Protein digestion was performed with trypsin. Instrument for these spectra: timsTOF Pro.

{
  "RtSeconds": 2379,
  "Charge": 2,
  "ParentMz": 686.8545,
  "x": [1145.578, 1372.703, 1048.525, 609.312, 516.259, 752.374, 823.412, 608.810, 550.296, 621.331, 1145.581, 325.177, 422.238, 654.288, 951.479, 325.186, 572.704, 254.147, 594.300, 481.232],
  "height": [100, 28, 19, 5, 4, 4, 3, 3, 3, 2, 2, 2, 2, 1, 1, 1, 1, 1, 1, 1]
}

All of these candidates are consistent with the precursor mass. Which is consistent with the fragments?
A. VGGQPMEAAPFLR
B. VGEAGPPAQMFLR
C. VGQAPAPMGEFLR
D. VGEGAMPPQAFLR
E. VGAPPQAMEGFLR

E fits best. Matched b and y ions: 1 for A, 1 for B, 3 for C, 1 for D and 10 for E.

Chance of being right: 99%
Annotation: 823.412 y7 | 951.479 y8 | 1048.525 y9 | 1145.578 y10 | 608.810 y11^2 | 325.186 b4 | 422.238 b5 | 550.296 b6 | 621.331 b7 | 752.374 b8 | 1372.703 p | 654.288 int(PPQAME)